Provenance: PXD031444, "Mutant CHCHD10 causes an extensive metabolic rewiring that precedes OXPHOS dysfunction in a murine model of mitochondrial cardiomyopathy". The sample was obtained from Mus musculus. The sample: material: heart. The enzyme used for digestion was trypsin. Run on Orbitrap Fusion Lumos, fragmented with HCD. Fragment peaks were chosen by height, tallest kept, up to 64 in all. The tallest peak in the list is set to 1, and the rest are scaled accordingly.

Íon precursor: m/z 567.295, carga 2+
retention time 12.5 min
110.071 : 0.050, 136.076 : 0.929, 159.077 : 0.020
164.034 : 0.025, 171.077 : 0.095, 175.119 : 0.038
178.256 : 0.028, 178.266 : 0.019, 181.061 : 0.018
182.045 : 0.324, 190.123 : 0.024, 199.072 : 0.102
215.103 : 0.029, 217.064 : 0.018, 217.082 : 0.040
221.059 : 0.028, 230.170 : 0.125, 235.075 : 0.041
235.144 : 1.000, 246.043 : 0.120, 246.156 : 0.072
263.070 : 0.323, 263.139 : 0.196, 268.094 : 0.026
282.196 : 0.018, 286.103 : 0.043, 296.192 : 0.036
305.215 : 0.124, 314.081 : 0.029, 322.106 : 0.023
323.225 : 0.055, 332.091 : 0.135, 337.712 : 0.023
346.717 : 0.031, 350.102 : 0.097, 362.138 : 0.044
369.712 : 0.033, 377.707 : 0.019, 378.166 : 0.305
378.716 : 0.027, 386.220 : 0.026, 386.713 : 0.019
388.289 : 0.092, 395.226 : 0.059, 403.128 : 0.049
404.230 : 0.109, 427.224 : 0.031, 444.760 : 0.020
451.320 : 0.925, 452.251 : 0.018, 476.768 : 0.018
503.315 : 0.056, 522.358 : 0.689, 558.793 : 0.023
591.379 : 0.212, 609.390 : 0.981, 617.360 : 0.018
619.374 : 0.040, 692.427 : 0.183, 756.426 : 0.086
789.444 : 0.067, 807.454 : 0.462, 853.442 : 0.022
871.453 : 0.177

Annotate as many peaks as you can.
136.076 Y immonium; 159.077 internal SA; 215.103 internal VD; 217.064 internal M[Oxidation]S-H2O; 235.075 internal M[Oxidation]S; 235.144 a2; 263.070 internal DM[Oxidation]; 263.139 b2; 305.215 tag ion; 332.091 internal DM[Oxidation]S-H2O; 346.717 y4-CH4SO^2; 350.102 internal DM[Oxidation]S; 362.138 internal VDM[Oxidation]; 369.712 y4-H2O^2; 378.166 b3; 378.716 y4^2; 427.224 y5-H2O^2; 451.320 y1; 522.358 y2; 591.379 y3-H2O; 609.390 y3; 692.427 y4-CH4SO; 756.426 y4; 807.454 y5-CH4SO; 853.442 y5-H2O; 871.453 y5

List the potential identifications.
* YVDM[Oxidation]SAK[TMTpro] [98%]